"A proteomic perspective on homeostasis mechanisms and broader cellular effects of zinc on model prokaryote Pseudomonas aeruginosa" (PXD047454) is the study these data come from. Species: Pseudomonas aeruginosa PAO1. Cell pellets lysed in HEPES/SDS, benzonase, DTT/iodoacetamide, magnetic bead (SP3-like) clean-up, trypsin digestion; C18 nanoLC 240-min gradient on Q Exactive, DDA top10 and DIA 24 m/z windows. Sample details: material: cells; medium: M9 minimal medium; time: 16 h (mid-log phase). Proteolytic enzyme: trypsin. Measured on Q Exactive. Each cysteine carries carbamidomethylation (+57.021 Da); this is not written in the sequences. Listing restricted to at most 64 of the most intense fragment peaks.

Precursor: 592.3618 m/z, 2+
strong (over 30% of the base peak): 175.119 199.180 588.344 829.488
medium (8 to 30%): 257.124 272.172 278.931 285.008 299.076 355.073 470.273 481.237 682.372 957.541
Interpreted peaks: y(1) 175.119 | a(2) 199.180 | QQ internal 257.124 | y(9)-H2O++ 470.273 | y(6) 588.344 | y(8) 829.488 | y(9) 957.541
Likeliest peptide: ILQQIGATIAR
Assignment confidence: 90%
Precursor error: +0.5 ppm
Matched intensity: 71%
Backbone bonds with an ion: 4 of 10
From protein: InaA protein (inaA, Q9HW24)
Organism: Pseudomonas aeruginosa
Order not fixed by the main ion series: Q4-I5, G6-A10